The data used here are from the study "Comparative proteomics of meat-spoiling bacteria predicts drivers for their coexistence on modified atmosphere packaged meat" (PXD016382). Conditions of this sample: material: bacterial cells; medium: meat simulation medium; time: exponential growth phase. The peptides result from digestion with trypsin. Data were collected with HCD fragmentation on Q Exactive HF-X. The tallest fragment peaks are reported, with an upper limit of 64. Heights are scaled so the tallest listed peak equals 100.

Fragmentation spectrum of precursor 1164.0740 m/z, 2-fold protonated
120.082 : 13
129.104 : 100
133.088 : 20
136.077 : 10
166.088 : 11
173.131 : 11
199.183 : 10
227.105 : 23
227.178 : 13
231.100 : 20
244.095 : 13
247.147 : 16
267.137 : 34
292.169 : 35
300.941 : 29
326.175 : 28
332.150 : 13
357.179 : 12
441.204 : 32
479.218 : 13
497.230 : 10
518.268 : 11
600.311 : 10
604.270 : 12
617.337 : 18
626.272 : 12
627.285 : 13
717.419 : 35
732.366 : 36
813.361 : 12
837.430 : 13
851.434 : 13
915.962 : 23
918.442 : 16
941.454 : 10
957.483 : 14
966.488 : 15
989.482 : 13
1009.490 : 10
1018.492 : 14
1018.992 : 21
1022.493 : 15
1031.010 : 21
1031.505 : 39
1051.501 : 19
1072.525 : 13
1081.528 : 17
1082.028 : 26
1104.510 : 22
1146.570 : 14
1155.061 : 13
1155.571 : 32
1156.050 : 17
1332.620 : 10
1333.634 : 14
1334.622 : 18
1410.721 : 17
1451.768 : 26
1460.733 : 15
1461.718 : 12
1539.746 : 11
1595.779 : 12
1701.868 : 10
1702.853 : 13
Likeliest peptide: KYPEVDWADKLDQIETETF
Estimated probability: 99%
Competing matches: none in contention
Intensity explained: 57% | Bonds covered: 13 of 18 | Organism: Leuconostoc gelidum | Order not fixed by the main ion series: K1-Y2, P3-E4, K10-D12, Q13-I14
Assigned peaks: 120.082 is imm F; 136.077 is imm Y; 166.088 is y1; 267.137 is y2; 292.169 is b2; 326.175 is int(PEV); 332.150 is int(TET); 357.179 is int(LDQ); 441.204 is int(PEVD); 479.218 is y4-H2O; 497.230 is y4; 518.268 is b4; 600.311 is b5-NH3; 617.337 is b5; 626.272 is y5; 627.285 is int(PEVDW); 732.366 is b6; 851.434 is b14++; 915.962 is b15++; 918.442 is b7; 957.483 is b16-H2O++; 966.488 is b16++; 989.482 is b8; 1009.490 is y17-H2O++; 1018.492 is y17++; 1018.992 is y17++ 13C; 1022.493 is b17-NH3++; 1031.010 is b17++; 1031.505 is b17++ 13C; 1072.525 is b18-H2O++; 1081.528 is b18++; 1082.028 is b18++ 13C; 1104.510 is b9; 1155.061 is p-H2O++; 1155.571 is p-NH3++; 1460.733 is b12; 1595.779 is y13; 1701.868 is b14